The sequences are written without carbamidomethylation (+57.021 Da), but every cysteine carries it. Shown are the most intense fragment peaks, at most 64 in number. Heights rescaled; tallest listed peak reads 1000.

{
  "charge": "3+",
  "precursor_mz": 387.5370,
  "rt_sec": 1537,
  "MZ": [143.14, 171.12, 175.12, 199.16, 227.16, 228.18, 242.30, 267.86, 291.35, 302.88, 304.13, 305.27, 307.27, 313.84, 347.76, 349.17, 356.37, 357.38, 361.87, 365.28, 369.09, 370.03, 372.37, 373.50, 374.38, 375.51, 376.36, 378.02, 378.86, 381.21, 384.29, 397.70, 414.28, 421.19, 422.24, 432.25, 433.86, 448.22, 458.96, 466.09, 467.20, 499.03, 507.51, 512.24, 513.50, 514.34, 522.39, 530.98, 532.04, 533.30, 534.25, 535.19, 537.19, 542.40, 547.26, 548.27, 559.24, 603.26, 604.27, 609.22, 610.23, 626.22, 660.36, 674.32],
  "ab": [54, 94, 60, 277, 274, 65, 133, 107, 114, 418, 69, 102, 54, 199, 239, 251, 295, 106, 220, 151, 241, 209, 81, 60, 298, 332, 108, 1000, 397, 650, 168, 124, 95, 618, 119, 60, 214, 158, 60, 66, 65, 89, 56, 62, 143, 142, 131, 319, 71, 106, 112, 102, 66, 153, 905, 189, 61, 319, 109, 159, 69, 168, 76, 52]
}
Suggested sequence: VKADPDSVAMK (confidence 0.99)
Mods: none
Precursor error: -1.3 ppm
Matched intensity: 13%
Cleavages seen: 5 of 10
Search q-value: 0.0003
Neutral mass: 1159.589 Da
Order taken from the database: K2-D4, P5-D6, A9-K11
Interpreted peaks: y3^2 at 175.12, b6^2 at 313.84, y3 at 349.17, y7^2 at 374.38, b4 at 414.28, y4 at 448.22, y10^2 at 530.98, b6 at 626.22

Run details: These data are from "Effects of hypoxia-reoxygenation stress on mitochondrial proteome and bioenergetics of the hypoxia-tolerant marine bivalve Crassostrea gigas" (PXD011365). The origin of the sample is Magallana gigas. Sample details: material: gill mitochondria; extract: phosphoprotein-enriched mitochondrial proteins. The proteins underwent trypsin digestion. The technique used to fragment the peptides was CID. Fragment tolerance: 0.5 m/z.